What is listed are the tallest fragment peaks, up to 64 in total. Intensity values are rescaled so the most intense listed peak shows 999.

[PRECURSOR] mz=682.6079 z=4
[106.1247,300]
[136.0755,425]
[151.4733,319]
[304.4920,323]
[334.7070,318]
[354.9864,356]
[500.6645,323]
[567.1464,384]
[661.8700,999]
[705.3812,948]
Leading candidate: IDVKPVSSEEYASPTPRPHYSVLR
Certainty: weak, 60%
Other possibilities: something else (weak, 40%)
Neutral mass: 2726.402 Da
Ion assignments:
[106.1247,300] (none)
[136.0755,425] (Y immonium)
[151.4733,319] (none)
[304.4920,323] (none)
[334.7070,318] (none)
[354.9864,356] (none)
[500.6645,323] (none)
[567.1464,384] (none)
[661.8700,999] (y11++)
[705.3812,948] (y12++)

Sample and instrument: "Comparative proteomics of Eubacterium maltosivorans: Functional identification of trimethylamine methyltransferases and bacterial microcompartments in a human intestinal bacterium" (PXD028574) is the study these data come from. Organism of origin: Eubacterium maltosivorans. Eubacterium maltosivorans, a human gut bacterium, was grown on different quaternary amines (carnitine, choline, betaine) and a further condition to identify proteins such as trimethylamine methyltransferases and bacterial microcompartment proteins involved in their degradation. Each condition was done in two biological replicates and analysed by shotgun proteomics. Sample details: material: cells; medium: basal medium with 2.5 g/L peptone and 2.5 g/L yeast extract; time: late exponential phase. The digestion used trypsin. The fragmentation method was HCD, and the measurements were made on Orbitrap Exploris 480.